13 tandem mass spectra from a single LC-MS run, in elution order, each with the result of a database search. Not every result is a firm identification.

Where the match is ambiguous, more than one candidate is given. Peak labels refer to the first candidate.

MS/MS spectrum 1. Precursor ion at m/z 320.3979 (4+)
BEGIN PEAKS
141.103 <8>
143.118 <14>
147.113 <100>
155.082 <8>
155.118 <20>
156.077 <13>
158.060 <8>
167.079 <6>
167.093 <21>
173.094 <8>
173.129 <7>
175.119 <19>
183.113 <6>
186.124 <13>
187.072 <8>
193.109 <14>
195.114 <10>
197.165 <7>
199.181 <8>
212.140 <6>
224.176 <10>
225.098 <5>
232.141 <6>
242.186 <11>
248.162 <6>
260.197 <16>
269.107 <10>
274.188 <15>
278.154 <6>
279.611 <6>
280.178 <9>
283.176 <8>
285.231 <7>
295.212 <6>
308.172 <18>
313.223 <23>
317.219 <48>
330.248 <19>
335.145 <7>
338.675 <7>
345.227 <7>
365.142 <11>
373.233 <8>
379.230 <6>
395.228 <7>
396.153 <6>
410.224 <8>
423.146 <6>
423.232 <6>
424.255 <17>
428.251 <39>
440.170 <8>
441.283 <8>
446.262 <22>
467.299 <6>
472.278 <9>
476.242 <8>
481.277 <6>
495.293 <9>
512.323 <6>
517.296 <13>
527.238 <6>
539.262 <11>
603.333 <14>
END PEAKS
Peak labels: 147.11 -> y1 | 395.23 -> y3 | 338.68 -> y6^2 | 269.11 -> b2 | 440.17 -> b4 | 365.14 -> b3-18 | 423.15 -> b4-17
Proposed peptide: HMNGYGSHTFK (98%)
Mods: none; Share of listed intensity explained: 19%; Cleavages seen: 5 of 10; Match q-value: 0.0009

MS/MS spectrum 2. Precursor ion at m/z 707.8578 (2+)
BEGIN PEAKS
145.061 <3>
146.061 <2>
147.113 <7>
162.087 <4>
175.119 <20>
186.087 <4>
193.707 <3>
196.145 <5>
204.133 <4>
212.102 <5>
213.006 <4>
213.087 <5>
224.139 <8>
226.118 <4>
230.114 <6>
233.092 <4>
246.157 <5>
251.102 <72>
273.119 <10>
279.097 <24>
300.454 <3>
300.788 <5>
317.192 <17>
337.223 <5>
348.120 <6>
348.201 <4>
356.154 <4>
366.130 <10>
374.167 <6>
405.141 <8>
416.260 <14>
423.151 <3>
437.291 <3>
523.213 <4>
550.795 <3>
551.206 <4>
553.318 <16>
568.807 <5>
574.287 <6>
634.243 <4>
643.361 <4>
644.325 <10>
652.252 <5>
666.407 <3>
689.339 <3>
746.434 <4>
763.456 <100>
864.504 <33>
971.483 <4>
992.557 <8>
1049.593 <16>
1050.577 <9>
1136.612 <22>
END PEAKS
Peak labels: 175.12 -> y1 | 246.16 -> y2 | 317.19 -> y3 | 416.26 -> y4 | 553.32 -> y5 | 666.41 -> y6 | 763.46 -> y7 | 864.50 -> y8 | 992.56 -> y9 | 1049.59 -> y10 | 1136.61 -> y11 | 568.81 -> y11^2 | 279.10 -> b2 | 366.13 -> b3 | 423.15 -> b4 | 551.21 -> b5 | 652.25 -> b6 | 746.43 -> y7-17 | 348.12 -> b3-18 | 405.14 -> b4-18 | 634.24 -> b6-18 | 251.10 -> a2 | 523.21 -> a5 | 145.06 -> internal SG | 186.09 -> internal GQ | 212.10 -> internal QT-18 | 230.11 -> internal QT | 273.12 -> internal SGQ | 348.20 -> internal PLH | 374.17 -> internal SGQT
Proposed peptide: DYSGQTPLHVAAR (99%)
Mods: none; Share of listed intensity explained: 81%; Cleavages seen: 11 of 12; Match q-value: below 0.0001

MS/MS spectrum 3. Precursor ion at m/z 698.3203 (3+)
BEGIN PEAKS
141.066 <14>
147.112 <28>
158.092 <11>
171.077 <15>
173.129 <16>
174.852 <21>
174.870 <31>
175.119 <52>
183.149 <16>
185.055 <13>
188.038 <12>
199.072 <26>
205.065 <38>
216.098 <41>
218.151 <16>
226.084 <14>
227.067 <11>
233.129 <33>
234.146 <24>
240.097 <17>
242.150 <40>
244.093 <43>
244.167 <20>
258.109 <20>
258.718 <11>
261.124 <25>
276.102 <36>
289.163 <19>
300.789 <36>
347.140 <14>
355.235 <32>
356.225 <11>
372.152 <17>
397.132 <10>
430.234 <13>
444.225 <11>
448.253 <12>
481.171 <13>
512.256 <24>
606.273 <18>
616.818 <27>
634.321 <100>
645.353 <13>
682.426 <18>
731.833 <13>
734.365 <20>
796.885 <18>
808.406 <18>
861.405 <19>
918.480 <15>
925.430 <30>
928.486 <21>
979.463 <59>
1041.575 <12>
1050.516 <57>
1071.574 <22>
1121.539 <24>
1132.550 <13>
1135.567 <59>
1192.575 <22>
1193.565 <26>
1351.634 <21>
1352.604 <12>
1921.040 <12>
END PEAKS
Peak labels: 147.11 -> y1 | 234.15 -> y2 | 606.27 -> y5 | 734.37 -> y6 | 918.48 -> y8 | 1193.57 -> y10 | 1351.63 -> y12 | 796.89 -> y14^2 | 861.41 -> y15^2 | 925.43 -> y16^2 | 244.09 -> b2 | 372.15 -> b3 | 731.83 -> y13-17^2 | 226.08 -> b2-18 | 227.07 -> b2-17 | 216.10 -> a2
Proposed peptide: NEQELQSAC[+57.0215]DALKEENSK (99%)
Mods: carbamidomethylation on C9; Share of listed intensity explained: 24%; Cleavages seen: 10 of 17; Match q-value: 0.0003
Further peaks fit a co-eluting peptide: GM[+15.9949]AAAGNYAWVNR (2+), giving 175.12 -> y1 | 205.07 -> b2 | 276.10 -> b3 | 289.16 -> y2 | 347.14 -> b4 | 808.41 -> y6 | 1050.52 -> y9

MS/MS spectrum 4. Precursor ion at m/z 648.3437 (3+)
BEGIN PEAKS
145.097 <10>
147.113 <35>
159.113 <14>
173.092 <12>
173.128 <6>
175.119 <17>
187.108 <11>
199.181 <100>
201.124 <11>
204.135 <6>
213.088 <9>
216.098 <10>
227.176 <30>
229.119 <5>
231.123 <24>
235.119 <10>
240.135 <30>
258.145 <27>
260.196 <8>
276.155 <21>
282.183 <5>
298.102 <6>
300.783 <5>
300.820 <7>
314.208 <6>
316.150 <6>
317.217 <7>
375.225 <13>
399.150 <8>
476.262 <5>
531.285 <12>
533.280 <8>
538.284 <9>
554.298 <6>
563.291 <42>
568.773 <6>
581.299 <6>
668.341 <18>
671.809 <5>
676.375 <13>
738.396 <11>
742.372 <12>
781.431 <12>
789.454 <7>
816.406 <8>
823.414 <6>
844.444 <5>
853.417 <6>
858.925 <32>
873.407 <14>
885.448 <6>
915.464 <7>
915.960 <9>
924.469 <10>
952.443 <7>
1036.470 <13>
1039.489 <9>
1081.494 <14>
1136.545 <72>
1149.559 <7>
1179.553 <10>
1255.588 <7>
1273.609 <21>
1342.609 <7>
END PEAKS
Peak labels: 147.11 -> y1 | 276.16 -> y2 | 375.23 -> y3 | 538.28 -> y4 | 738.40 -> y6 | 853.42 -> y7 | 924.47 -> y8 | 1039.49 -> y9 | 1136.55 -> y10 | 568.77 -> y10^2 | 1273.61 -> y11 | 858.93 -> y15^2 | 915.46 -> y16^2 | 227.18 -> b2 | 314.21 -> b3 | 258.15 -> y2-18 | 1255.59 -> y11-18 | 789.45 -> b7-18 | 199.18 -> a2 | 159.11 -> internal SV-28 | 173.13 -> internal LS-28 | 187.11 -> internal SV | 201.12 -> internal LS | 213.09 -> internal PD | 229.12 -> internal VE | 235.12 -> internal HP | 316.15 -> internal SVE | 399.15 -> internal PDAD | 915.96 -> y16^2 M+1
Proposed peptide: ILSVEKHPDADSLYVEK (99%)
Mods: none; Share of listed intensity explained: 57%; Cleavages seen: 13 of 16; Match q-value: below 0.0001

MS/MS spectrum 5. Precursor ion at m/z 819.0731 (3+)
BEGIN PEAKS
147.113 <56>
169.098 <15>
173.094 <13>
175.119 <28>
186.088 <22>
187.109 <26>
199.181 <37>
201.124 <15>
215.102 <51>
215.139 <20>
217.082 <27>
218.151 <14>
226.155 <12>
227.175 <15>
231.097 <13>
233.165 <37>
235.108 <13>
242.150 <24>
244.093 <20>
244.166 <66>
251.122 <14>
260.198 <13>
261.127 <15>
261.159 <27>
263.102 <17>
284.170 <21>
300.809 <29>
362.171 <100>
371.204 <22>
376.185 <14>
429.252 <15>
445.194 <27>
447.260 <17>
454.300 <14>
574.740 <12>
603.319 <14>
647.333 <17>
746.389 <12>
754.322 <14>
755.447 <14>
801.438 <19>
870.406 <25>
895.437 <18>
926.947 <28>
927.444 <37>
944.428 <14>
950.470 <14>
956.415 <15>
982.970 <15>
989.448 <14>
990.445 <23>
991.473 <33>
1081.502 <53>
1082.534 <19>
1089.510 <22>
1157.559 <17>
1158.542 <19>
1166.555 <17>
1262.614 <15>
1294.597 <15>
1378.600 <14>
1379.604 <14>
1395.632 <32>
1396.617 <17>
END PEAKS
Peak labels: 147.11 -> y1 | 284.17 -> y2 | 371.20 -> y3 | 1157.56 -> y10 | 1294.60 -> y11 | 870.41 -> y15^2 | 926.95 -> y16^2 | 215.10 -> b2 | 362.17 -> b3 | 603.32 -> b5 | 187.11 -> a2 | 376.19 -> internal DFL | 927.44 -> y16^2 M+1
Proposed peptide: VDFLQLM[+15.9949]LNAHNNSKDEVSHK (90%)
Mods: oxidation on M7; Share of listed intensity explained: 29%; Cleavages seen: 9 of 20; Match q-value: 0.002

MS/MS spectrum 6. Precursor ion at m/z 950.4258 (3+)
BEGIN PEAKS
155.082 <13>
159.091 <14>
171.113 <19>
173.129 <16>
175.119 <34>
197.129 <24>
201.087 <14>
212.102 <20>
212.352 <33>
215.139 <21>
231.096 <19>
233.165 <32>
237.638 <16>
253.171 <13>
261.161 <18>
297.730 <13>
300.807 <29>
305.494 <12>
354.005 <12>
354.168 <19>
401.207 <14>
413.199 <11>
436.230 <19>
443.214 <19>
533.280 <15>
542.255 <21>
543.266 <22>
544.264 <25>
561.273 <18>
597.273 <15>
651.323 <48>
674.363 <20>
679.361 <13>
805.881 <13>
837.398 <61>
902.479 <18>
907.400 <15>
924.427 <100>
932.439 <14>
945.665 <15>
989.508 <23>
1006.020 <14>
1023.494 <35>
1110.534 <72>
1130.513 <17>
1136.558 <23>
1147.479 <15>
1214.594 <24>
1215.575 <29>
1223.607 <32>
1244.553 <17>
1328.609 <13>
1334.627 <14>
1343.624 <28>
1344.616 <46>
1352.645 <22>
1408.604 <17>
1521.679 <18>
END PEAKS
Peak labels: 175.12 -> y1 | 436.23 -> y3 | 651.32 -> y5 | 837.40 -> y6 | 924.43 -> y7 | 1023.49 -> y8 | 1110.53 -> y9 | 1328.61 -> y11 | 261.16 -> b2 | 1244.55 -> b11 | 1521.68 -> b13 | 907.40 -> y7-17 | 233.17 -> a2 | 159.09 -> imm W
Proposed peptide: LFNSSSNHLEDYNSMSVSWSQFNR (90%)
Mods: none; Share of listed intensity explained: 37%; Cleavages seen: 10 of 23; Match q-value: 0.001

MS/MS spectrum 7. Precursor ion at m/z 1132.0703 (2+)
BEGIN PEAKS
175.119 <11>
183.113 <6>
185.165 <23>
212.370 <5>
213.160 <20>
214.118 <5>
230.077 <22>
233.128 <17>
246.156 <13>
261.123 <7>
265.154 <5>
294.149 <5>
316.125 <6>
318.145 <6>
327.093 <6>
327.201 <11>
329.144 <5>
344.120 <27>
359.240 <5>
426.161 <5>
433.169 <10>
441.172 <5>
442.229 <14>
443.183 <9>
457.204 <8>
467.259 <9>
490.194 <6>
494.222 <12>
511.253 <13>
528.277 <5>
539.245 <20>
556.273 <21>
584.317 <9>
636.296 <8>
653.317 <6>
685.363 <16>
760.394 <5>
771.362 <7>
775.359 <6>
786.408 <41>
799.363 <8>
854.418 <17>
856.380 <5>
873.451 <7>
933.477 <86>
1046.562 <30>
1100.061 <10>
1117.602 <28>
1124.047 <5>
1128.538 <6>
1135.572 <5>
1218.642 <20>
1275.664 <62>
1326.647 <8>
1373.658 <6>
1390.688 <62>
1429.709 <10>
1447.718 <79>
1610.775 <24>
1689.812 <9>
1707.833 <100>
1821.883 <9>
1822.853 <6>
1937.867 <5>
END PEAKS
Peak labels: 294.15 -> y2 | 1128.54 -> y9 | 760.39 -> b6 | 1135.57 -> b9 | 556.27 -> y9-17^2 | 467.26 -> b4-18
Proposed peptide: IKENFQIFDFSLTKEEM[+15.9949]K (60%)

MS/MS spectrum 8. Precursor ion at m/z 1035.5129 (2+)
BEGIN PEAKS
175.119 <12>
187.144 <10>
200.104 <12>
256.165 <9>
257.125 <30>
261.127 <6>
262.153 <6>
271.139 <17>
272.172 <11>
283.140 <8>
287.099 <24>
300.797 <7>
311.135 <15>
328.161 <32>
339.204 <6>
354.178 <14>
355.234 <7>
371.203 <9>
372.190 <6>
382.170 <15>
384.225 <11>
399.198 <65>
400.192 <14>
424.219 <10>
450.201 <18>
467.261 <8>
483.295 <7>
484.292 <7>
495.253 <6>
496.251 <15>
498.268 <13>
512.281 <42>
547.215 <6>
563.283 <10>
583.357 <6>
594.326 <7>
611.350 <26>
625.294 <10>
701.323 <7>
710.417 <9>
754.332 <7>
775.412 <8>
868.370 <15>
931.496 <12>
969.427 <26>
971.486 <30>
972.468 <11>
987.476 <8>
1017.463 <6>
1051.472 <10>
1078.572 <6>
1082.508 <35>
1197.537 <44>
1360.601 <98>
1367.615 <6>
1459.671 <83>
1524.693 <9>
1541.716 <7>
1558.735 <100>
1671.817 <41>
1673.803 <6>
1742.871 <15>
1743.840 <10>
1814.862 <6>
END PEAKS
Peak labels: 175.12 -> y1 | 262.15 -> y2 | 496.25 -> y4 | 625.29 -> y5 | 754.33 -> y6 | 868.37 -> y7 | 969.43 -> y8 | 1082.51 -> y9 | 1197.54 -> y10 | 1360.60 -> y11 | 1459.67 -> y12 | 1558.74 -> y13 | 1671.82 -> y14 | 1742.87 -> y15 | 971.49 -> y17^2 | 257.13 -> b3 | 328.16 -> b4 | 399.20 -> b5 | 512.28 -> b6 | 611.35 -> b7 | 710.42 -> b8 | 1541.72 -> y13-17 | 311.14 -> b4-17 | 382.17 -> b5-17 | 495.25 -> b6-17 | 594.33 -> b7-17 | 371.20 -> a5 | 583.36 -> a7 | 200.10 -> internal AQ | 256.17 -> internal AAI | 271.14 -> internal AQA | 355.23 -> internal AAIV | 384.23 -> internal QAAI
Proposed peptide: GAQAAIVVYDITNEESFSR (99%)
Mods: none; Share of listed intensity explained: 75%; Cleavages seen: 16 of 18; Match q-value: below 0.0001

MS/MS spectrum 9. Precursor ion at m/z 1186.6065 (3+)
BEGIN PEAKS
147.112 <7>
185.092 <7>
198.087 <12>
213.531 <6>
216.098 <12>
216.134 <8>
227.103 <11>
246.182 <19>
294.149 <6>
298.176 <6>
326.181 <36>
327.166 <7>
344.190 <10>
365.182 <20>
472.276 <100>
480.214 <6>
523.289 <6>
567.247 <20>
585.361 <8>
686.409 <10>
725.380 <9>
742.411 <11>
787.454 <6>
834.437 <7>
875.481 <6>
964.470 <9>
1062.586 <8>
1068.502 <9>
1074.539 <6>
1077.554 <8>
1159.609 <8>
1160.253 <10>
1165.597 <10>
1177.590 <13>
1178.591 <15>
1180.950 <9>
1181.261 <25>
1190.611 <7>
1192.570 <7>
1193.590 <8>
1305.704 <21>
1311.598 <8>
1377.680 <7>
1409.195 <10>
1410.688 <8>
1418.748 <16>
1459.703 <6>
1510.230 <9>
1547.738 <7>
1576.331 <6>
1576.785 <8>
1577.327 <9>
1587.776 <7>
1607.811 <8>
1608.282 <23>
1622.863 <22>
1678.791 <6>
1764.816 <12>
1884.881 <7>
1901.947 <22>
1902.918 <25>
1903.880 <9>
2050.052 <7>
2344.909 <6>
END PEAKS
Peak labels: 147.11 -> y1 | 294.15 -> y2 | 365.18 -> y3 | 480.21 -> y4 | 567.25 -> y5 | 964.47 -> y9 | 1077.55 -> y10 | 1192.57 -> y11 | 1764.82 -> y17 | 2050.05 -> y20 | 1607.81 -> y31^2 | 216.10 -> b2 | 344.19 -> b3 | 742.41 -> b7 | 1165.60 -> y23-18^2 | 198.09 -> b2-18 | 326.18 -> b3-18 | 327.17 -> b3-17 | 523.29 -> b5-17 | 725.38 -> b7-17 | 1193.59 -> b11-17 | 1180.95 -> precursor-17^3 | 298.18 -> internal PVT
Proposed peptide: QSKPVTTPEEIAQVATISANGDKDIGNIISDAM[+15.9949]K (90%)
Mods: oxidation on M33; Share of listed intensity explained: 31%; Cleavages seen: 13 of 33; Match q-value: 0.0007
Further peaks fit a co-eluting peptide: TTQSGFEGFIKDQFTTLPEVK (2+), giving 246.18 -> y2 | 472.28 -> y4 | 585.36 -> y5 | 686.41 -> y6 | 787.45 -> y7 | 1062.59 -> y9 | 1068.50 -> b10 | 1305.70 -> y11

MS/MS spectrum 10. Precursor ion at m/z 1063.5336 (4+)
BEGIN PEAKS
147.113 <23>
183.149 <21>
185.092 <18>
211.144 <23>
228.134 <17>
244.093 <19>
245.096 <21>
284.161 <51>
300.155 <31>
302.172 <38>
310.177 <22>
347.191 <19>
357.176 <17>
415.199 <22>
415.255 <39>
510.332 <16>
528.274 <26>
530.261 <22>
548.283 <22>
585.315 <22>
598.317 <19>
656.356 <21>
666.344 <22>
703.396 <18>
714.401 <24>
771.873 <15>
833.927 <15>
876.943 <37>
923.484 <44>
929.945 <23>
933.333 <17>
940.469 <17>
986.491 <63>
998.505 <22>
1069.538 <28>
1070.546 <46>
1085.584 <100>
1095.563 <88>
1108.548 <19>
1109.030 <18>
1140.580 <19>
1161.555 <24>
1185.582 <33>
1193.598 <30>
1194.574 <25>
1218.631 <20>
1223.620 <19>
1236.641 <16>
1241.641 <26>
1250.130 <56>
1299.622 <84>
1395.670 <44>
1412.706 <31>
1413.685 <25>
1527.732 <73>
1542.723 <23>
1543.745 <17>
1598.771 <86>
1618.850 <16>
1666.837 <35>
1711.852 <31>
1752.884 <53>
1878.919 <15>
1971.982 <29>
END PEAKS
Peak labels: 147.11 -> y1 | 585.32 -> y5 | 656.36 -> y6 | 998.51 -> y9 | 1095.56 -> y10 | 548.28 -> y10^2 | 1223.62 -> y11 | 1395.67 -> y13 | 1542.72 -> y14 | 771.87 -> y14^2 | 1752.88 -> y16 | 876.94 -> y16^2 | 1140.58 -> y21^2 | 929.95 -> b18^2 | 1971.98 -> b19 | 986.49 -> b19^2 | 1108.55 -> b21^2 | 1193.60 -> b23^2 | 1250.13 -> b24^2 | 1161.56 -> b33^3 | 1299.62 -> b13-18 | 415.20 -> internal GIPM[+15.9949] | 530.26 -> internal PLFGD
Proposed peptide: AFVTHGGANGLYEAIYHGIPM[+15.9949]IGIPLFGDQPDNIAHMVAK (90%)
Mods: oxidation on M21; Share of listed intensity explained: 39%; Cleavages seen: 14 of 39; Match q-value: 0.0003

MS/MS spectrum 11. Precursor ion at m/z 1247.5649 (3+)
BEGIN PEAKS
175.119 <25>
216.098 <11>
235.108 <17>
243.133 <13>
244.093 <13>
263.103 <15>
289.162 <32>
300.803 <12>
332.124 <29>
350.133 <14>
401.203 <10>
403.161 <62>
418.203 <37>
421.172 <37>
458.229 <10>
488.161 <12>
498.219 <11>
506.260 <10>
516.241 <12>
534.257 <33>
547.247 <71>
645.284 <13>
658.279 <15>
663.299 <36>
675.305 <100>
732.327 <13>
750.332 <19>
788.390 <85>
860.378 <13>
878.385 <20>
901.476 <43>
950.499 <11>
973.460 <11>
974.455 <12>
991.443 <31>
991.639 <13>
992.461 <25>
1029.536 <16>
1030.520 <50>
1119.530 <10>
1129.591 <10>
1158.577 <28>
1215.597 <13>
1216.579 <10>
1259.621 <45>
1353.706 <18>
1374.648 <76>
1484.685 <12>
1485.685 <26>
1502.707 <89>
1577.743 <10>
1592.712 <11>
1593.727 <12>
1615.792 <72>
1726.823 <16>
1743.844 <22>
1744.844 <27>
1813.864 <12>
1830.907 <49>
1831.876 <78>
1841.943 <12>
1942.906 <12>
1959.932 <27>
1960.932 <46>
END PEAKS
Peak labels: 991.64 -> y9 | 1577.74 -> y29^2 | 244.09 -> b2 | 488.16 -> b4 | 216.10 -> a2
Proposed peptide: NEEDVGAGDQGLMFGYATDETEEC[+57.0215]MPLTIVLAHK (60%)

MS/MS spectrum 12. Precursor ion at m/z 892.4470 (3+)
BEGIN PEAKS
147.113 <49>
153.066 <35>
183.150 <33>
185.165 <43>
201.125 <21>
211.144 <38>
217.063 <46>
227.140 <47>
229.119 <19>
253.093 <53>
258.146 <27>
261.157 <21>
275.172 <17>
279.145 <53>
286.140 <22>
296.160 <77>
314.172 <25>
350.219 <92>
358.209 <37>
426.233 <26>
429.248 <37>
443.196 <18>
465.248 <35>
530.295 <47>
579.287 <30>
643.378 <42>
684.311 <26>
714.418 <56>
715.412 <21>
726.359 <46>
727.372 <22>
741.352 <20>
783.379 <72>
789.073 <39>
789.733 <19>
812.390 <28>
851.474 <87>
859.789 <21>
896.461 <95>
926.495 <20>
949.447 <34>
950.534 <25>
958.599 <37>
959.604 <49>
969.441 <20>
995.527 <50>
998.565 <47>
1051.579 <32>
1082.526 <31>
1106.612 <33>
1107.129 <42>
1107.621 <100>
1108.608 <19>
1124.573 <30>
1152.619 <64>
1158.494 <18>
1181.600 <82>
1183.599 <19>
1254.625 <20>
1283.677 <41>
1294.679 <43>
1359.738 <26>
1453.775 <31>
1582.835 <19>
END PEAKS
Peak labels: 147.11 -> y1 | 275.17 -> y2 | 350.22 -> b3 | 465.25 -> b4 | 579.29 -> b5 | 726.36 -> b6 | 783.38 -> b7 | 896.46 -> b8 | 258.15 -> y2-17 | 358.21 -> y3-18 | 185.17 -> a2
Proposed peptide: VIHDNFGIM[+15.9949]EGLM[+15.9949]TTVHAVTTTQK (90%)
Mods: oxidation on M9 and oxidation on M13; Share of listed intensity explained: 22%; Cleavages seen: 8 of 23; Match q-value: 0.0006

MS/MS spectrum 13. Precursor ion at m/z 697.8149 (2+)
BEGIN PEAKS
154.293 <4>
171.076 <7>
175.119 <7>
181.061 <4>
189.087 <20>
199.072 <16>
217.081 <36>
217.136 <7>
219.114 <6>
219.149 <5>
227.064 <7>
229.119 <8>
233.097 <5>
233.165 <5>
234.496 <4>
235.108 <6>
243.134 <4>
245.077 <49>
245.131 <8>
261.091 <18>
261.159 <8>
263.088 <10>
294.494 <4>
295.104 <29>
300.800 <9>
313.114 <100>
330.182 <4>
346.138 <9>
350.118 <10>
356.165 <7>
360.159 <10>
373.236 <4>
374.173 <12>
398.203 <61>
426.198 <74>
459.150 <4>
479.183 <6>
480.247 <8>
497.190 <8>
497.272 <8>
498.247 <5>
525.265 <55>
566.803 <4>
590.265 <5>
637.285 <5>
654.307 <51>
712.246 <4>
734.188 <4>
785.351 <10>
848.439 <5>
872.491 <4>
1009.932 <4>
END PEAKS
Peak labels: 263.09 -> y2 | 350.12 -> y3 | 497.19 -> y4 | 199.07 -> b2 | 313.11 -> b3 | 426.20 -> b4 | 525.27 -> b5 | 654.31 -> b6 | 785.35 -> b7 | 245.08 -> y2-18 | 479.18 -> y4-18 | 181.06 -> b2-18 | 295.10 -> b3-18 | 637.29 -> b6-17 | 171.08 -> a2 | 398.20 -> a4 | 497.27 -> a5 | 189.09 -> internal SE-28 | 217.08 -> internal SE | 217.14 -> internal MI-28 | 229.12 -> internal VE | 233.10 -> internal EM-28 | 233.17 -> internal IF-28 | 235.11 -> internal FS | 245.13 -> internal MI | 261.09 -> internal EM | 261.16 -> internal IF | 356.17 -> internal EMI-18 | 360.16 -> internal VEM | 374.17 -> internal EMI
Proposed peptide: [-17.0265]-QSNLVEMIFSED (90%)
Mods: cyclisation to pyroglutamate on the N-terminus; Share of listed intensity explained: 85%; Cleavages seen: 9 of 11; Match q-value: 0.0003

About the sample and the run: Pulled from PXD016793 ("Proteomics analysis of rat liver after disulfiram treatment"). Sample species: Rattus norvegicus. Conditions of this sample: strain: Sprague-Dawley; material: liver; treatment: none (standard diet alone); dose: 0 mg/kg body weight; medium: standard diet; time: 12 weeks. Digestion: trypsin. Fragmentation by HCD; spectra measured on Q Exactive.